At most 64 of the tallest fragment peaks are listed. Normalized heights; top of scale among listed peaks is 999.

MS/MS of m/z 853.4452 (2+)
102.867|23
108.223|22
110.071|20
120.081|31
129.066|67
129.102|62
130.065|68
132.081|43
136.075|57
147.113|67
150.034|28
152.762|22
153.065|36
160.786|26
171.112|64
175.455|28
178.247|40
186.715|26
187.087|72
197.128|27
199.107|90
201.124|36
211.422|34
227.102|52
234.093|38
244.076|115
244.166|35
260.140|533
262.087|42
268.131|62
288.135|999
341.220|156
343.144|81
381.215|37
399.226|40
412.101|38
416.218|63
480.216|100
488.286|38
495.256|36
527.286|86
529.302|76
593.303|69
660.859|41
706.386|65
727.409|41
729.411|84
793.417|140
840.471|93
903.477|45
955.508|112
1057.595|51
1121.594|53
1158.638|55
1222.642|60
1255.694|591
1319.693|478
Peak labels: 147.11 is y1, 480.22 is y4, 593.30 is y5, 706.39 is y6, 793.42 is y7, 1121.59 is y10, 1222.64 is y11, 1319.69 is y12, 288.14 is b2, 129.10 is y1-18, 201.12 is y2-17, 416.22 is y4-64, 529.30 is y5-64, 1057.60 is y10-64, 1158.64 is y11-64, 1255.69 is y12-64, 260.14 is a2, 171.11 is int(PT-28), 197.13 is int(VP), 199.11 is int(PT), 399.23 is int(PTSL), 527.29 is int(PTSLQ)
Candidate: TWVPTSLQSLIDM(ox)AK
Assignment confidence: almost certain
Modifications: oxidation on M13
Share of listed intensity explained: 68%
Source protein: Tuftelin-interacting protein 11 (TFIP11, Q9UBB9)
Location: 823-837
Measured neutral mass: 1704.876 Da

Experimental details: Sample: Homo sapiens. Sample conditions: strain: HEK293T; material: cells; treatment: insulin; dose: 100 nM; time: 30 min; extract: anti-FLAG immunoprecipitation. Peptides were produced with trypsin as the protease. Recorded on Orbitrap Fusion Lumos. Processing: isotope clusters collapsed and converted to charge 1; other peaks left as measured.